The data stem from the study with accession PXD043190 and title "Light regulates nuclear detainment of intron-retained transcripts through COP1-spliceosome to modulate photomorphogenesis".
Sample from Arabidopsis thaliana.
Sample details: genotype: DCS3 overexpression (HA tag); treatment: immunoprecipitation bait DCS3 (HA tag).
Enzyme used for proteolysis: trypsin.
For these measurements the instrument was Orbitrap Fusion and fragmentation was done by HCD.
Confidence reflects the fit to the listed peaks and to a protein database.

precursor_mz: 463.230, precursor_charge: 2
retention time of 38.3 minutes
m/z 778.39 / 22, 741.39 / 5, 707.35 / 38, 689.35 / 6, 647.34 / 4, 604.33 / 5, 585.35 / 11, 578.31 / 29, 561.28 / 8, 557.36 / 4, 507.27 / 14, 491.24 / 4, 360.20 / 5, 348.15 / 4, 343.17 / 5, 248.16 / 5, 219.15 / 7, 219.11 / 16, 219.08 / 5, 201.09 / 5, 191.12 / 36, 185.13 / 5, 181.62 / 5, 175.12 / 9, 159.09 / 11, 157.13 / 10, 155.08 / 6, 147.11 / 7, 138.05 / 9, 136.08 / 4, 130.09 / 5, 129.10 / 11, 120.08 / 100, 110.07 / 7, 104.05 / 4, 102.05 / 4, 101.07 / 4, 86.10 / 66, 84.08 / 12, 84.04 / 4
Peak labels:
175.12  y1 +R
360.20  y3 +NA
507.27  y4 +F
578.31  y5 +A
707.35  y6 +E
778.39  y7 +A
219.11  b2 +FA
348.15  b3 +E
343.17  y3-NH3
191.12  a2
201.09  internal AE
84.04  immonium E-H2O
102.05  immonium E
120.08  immonium F
Putative IDs:
1. FAEAFNAR - high
PTMs: none | Molecular formula: C42H60N12O12 | Theoretical neutral mass: 924.4454 Da | Intensity explained: 56% | Bonds covered: 6 of 7 | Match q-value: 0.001 | Precursor neutral mass: 924.445 Da